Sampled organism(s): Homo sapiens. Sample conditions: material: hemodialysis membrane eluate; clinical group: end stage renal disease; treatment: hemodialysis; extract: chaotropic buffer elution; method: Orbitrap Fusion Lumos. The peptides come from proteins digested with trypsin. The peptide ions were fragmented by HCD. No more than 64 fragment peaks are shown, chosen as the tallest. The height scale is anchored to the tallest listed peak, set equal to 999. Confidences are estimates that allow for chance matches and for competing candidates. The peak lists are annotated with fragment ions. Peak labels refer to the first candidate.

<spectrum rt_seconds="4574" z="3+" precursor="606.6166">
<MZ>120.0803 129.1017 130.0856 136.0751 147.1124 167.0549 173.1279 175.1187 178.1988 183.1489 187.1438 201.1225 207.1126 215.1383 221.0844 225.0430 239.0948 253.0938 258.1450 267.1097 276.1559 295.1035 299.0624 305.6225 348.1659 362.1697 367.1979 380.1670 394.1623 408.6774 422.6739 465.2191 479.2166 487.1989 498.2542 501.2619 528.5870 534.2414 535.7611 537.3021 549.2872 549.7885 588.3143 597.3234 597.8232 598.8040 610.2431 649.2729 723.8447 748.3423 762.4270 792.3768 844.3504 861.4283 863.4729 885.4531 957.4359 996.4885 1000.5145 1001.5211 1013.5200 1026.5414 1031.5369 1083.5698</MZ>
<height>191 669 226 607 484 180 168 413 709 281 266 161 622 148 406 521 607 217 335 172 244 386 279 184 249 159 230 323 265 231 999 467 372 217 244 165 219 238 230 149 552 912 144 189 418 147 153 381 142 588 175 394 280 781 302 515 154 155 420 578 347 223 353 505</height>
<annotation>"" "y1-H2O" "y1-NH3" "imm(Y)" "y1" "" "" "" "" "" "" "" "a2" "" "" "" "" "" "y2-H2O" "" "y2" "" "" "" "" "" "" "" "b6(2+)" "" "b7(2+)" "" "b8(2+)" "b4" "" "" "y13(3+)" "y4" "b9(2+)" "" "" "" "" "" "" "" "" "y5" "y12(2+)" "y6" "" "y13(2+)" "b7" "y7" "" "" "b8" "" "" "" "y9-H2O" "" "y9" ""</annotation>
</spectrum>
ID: AYHDYHGILVDEEEK - 99%
Modifications: none
Chemical formula: C81H116N20O28
Theoretical neutral mass: 1816.8268 Da
Explained intensity: 42%
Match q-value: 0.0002
Taxon: Homo sapiens
Order not fixed by the main ion series: A1-Y2, Y5-H6